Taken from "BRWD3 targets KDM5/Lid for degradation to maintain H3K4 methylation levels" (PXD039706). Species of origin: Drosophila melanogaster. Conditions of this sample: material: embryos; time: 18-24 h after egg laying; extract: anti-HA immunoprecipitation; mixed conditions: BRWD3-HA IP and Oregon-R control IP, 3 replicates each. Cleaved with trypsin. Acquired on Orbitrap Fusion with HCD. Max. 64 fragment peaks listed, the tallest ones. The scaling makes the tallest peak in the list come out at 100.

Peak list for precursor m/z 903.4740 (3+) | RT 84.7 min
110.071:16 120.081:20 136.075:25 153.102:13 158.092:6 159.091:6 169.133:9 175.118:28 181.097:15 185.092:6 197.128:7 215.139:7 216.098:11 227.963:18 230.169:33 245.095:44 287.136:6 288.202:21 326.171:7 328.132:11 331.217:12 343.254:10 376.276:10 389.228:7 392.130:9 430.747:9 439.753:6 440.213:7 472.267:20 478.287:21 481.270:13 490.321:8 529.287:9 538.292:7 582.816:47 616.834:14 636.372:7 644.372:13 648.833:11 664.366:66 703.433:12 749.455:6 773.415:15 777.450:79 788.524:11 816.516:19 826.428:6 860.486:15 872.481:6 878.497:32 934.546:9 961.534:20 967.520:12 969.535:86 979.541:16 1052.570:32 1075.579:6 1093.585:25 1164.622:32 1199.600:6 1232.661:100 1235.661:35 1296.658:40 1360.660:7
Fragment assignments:
175.118	y1
288.202	y2
644.372	y5
773.415	y6
872.481	y7
969.535	y8
1360.660	y11
331.217	b1
478.287	b2
664.366	b3
777.450	b4
878.497	b5
979.541	b6
1093.585	b7
1164.622	b8
1235.661	b9
158.092	y1-17
1052.570	y9-64
1199.600	y10-64
1296.658	y11-64
860.486	b5-18
961.534	b6-18
1075.579	b7-18
636.372	a3
749.455	a4
169.133	PV-28 internal
197.128	PV internal
215.139	LT internal
216.098	TN internal
245.095	PM(+15.99) internal
287.136	TNA internal
326.171	PVE internal
392.130	PM(+15.99)M(+15.99) internal
440.213	PVEN internal
120.081	imm. F
159.091	imm. W
230.169	whole tag
Sequence: (+229.16)-TFWLTTNAAIPM(+15.99)M(+15.99)PVENIEIR
Posterior probability: 99%
Modified residues: a TMT 6/10/11-plex tag on the N-terminus, oxidation on M12 and oxidation on M13 | Elemental formula: C119[13C]4H195N28[15N]O35S2 | Precursor error: +3.1 ppm | Matched intensity: 64% | Order not shown by the fragments: P11-M13, N17-E19